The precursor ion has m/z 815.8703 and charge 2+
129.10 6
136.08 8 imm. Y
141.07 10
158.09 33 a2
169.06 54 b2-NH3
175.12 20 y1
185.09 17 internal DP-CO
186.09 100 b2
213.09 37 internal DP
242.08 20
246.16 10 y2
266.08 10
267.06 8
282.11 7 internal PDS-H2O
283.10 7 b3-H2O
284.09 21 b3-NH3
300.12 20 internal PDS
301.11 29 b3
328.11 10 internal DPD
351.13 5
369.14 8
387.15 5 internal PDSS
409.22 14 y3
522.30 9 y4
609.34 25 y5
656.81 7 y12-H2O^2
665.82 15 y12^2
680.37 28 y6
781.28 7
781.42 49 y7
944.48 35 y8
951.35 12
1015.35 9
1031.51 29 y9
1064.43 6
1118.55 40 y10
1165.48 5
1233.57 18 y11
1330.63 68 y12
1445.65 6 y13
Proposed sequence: NADPDSSYTASLYAR, near certain
Molecular formula: C69H103N19O27; Calculated mass: 1629.7271 Da; Matched intensity: 87%; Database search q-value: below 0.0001; Taxon: Aliivibrio salmonicida; Observed mass: 1629.726 Da; Order not fixed by the main ion series: N1-A2

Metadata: Sample organism: Aliivibrio salmonicida LFI1238. Sample details: strain: LFI1238; medium: minimal medium with 1% beta-chitin as sole carbon source; time: mid-exponential phase. Protein cleavage by trypsin. These are HCD spectra acquired on Q Exactive.